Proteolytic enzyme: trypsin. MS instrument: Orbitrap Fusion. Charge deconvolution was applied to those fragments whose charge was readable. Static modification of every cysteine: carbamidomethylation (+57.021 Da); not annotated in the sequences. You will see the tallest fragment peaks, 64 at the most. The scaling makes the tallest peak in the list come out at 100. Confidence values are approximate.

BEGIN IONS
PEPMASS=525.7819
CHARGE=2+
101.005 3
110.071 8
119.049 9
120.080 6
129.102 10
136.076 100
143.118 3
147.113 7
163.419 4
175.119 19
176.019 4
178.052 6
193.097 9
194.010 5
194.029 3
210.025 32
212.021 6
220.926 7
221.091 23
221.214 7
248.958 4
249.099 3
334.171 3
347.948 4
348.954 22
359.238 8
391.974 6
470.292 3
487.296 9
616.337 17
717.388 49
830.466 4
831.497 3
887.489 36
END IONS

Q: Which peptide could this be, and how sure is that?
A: YGLTEQALR
Estimated confidence: confident, 99%

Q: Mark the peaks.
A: 175.119 y1, 359.238 y3, 487.296 y4, 616.337 y5, 717.388 y6, 830.466 y7, 887.489 y8, 221.091 b2, 334.171 b3, 193.097 a2, 136.076 Y immonium

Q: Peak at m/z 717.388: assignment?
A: m/z 717.388 = y6; the last 6 residues (TEQALR), charge 1+.

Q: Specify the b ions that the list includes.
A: b2 and b3.

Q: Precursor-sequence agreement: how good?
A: The deviation from the calculated m/z of 525.7826 is -1.2 ppm.

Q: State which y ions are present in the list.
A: y1, y3, y4, y5, y6, y7 and y8.